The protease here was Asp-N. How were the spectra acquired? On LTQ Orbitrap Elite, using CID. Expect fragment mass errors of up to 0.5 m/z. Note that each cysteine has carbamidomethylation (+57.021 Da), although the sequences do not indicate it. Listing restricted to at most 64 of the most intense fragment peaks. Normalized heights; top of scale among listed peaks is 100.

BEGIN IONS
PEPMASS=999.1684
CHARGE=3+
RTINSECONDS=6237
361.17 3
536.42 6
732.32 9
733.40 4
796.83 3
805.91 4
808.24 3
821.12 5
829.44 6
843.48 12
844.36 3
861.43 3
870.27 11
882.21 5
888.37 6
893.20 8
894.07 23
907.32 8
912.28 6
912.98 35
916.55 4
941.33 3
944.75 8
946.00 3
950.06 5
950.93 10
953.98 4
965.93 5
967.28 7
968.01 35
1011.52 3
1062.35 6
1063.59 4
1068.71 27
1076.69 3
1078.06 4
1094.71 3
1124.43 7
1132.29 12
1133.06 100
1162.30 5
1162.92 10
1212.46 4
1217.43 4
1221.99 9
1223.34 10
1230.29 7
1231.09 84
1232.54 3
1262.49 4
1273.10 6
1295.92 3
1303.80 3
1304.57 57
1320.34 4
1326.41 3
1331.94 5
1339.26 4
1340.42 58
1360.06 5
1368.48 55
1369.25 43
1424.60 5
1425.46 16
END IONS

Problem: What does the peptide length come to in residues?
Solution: Residue count: 27.

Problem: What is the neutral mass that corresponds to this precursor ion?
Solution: Take the m/z, subtract 1.00728, multiply what remains by 3, and you get 2994.483 Da.

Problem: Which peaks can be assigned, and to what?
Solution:
- y5+, 536.42
- y7+, 732.32
- y7+ M+1, 733.40
- b15++ or y8-H2O+, 843.48
- y8+, 861.43
- b23+++, 870.27
- b16++, 894.07
- b20++, 1132.29
- y21++, 1162.92
- b22-H2O++ or b22-NH3++, 1221.99
- b22++, 1231.09
- b23++, 1304.57
- b25++, 1368.48

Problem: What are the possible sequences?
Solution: DEINSIGIRARFNQATFSNEPVFAGLE
Confidence: 0.99